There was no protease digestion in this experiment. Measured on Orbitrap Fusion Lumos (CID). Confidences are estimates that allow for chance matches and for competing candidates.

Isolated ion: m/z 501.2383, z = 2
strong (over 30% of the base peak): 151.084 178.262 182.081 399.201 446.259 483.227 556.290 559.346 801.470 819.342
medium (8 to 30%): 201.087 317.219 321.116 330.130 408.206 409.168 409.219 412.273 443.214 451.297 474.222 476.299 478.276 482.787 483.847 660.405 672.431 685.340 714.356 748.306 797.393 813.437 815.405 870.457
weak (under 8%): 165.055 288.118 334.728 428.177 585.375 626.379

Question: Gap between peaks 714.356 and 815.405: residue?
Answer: Difference 101.049, in line with threonine (T) (residue mass 101.048).

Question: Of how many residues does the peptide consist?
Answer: 9 residues.

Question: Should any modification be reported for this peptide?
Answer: Modifications to report: none.

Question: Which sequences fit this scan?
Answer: DATGTFFSR, near certain, 99%

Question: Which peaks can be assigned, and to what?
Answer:
mz,ion
409.219,y3
556.290,y4
714.356,y6
815.405,y7
408.206,y7²⁺
288.118,b3
797.393,y7-H2O
399.201,y7-H2O²⁺
428.177,b5-H2O
483.227,internal-TFFS

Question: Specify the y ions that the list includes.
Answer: y3, y4, y6 and y7.